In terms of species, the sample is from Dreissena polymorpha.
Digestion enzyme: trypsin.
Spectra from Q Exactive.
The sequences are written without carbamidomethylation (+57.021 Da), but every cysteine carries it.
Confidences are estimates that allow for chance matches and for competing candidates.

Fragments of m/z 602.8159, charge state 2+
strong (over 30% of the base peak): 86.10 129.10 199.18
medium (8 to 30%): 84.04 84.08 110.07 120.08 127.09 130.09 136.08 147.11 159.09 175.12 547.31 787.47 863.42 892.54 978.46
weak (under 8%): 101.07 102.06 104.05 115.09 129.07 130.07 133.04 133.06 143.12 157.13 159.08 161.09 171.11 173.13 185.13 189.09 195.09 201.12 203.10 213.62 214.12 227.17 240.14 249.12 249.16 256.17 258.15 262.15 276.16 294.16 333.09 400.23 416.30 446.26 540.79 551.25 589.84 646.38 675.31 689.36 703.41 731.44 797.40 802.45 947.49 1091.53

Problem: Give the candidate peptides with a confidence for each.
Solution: IIDCGVTGLEK (confidence 0.99)

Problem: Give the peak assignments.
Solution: 84.04: E-H2O immonium, 84.08: K-NH3 immonium, 86.10: L/I immonium, 102.06: E immonium, 129.10: y(1)-H2O, 130.09: y(1)-NH3, 133.04: C(cam) immonium, 143.12: internal-GL-CO, 147.11: y(1), 159.08: internal-TG, 171.11: internal-GL, 173.13: internal-VT-CO, 199.18: a(2), 201.12: internal-VT, 227.17: b(2), 258.15: y(2)-H2O, 276.16: y(2), 333.09: internal-DCG, 446.26: y(4), 547.31: y(5), 646.38: y(6), 863.42: y(8), 978.46: y(9), 1091.53: y(10)

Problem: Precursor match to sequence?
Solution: Referenced to the computed m/z of 602.8157, the error is +0.3 ppm.